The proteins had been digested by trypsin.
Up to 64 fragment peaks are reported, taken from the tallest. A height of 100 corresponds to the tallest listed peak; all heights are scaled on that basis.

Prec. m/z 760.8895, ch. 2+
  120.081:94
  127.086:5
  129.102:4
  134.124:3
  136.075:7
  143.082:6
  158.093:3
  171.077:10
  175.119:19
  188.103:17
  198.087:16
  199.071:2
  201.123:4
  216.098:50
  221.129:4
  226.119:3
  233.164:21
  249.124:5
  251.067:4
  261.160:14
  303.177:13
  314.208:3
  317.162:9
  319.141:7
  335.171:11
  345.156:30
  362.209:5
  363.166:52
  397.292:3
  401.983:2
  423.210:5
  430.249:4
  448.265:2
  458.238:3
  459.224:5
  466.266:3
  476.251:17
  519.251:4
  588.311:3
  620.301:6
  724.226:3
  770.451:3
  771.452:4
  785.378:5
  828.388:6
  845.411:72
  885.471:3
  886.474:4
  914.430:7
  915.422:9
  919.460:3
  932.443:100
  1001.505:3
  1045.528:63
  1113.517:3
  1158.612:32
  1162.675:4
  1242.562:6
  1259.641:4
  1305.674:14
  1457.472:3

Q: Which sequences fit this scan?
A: NTFLISPQTSEQR [almost certain, 99%]

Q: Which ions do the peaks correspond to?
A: 120.081 imm. F | 158.093 y1-NH3 | 175.119 y1 | 188.103 a2 | 198.087 b2-H2O | 199.071 b2-NH3 | 201.123 internal IS | 216.098 b2 | 221.129 internal TF-CO | 226.119 internal PQ | 233.164 internal FL-CO | 249.124 internal TF | 261.160 internal FL | 303.177 y2 | 314.208 internal LIS | 335.171 a3 | 345.156 b3-H2O | 362.209 internal TFL | 363.166 b3 | 423.210 y7^2 | 458.238 b4-H2O | 459.224 b4-NH3 | 476.251 b4 | 519.251 y4 | 620.301 y5 | 828.388 y7-NH3 | 845.411 y7 | 914.430 y8-H2O | 915.422 y8-NH3 | 932.443 y8 | 1045.528 y9 | 1158.612 y10 | 1305.674 y11

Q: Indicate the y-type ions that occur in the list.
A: y1, y2, y4, y5, y7, y8, y9, y10 and y11.

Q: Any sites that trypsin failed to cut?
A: Count: 0.